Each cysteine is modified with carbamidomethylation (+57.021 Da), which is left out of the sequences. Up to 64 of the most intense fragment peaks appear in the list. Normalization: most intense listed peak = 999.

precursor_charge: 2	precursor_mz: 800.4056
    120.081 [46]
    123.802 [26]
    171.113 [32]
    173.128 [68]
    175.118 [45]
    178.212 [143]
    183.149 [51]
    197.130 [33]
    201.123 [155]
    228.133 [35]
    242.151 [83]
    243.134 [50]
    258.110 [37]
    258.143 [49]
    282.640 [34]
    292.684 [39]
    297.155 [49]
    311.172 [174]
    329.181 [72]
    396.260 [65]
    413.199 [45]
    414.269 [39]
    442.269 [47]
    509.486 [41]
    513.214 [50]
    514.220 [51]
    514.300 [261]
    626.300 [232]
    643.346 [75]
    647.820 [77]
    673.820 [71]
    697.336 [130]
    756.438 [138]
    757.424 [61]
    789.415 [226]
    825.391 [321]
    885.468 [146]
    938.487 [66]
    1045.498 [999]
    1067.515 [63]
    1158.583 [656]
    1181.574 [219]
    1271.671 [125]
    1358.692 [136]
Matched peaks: 513.214 b4 | 626.300 b5 +I | 697.336 b6 +A | 825.391 b7 +Q | 413.199 b7++ | 938.487 b8 +L | 1067.515 b9 +E | 1181.574 b10 +N | 647.820 b11++ +I | 201.123 y2-H2O | 757.424 y7-H2O | 885.468 y8-H2O
Top candidate: HM(ox)DLIAQLENISLS [very strong]
Modifications: oxidation on M2
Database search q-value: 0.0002
Taxon: Trichoplusia ni
Observed mass: 1598.797 Da
Stretches of unproven order: H1-L4, S12-S14

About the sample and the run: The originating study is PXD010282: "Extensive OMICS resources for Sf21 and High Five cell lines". Organisms in this study: Spodoptera frugiperda and Trichoplusia ni. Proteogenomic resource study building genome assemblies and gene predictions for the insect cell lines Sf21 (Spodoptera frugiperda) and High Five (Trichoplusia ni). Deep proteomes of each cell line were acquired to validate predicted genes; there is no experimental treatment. Recorded for this sample: strain: High Five; material: cells; extract: tryptic peptides, high pH reversed-phase prefractionated; method: MaxQuant Andromeda peak list, HCD FTMS. Digest: trypsin. Charge deconvolution was applied to those fragments whose charge was readable.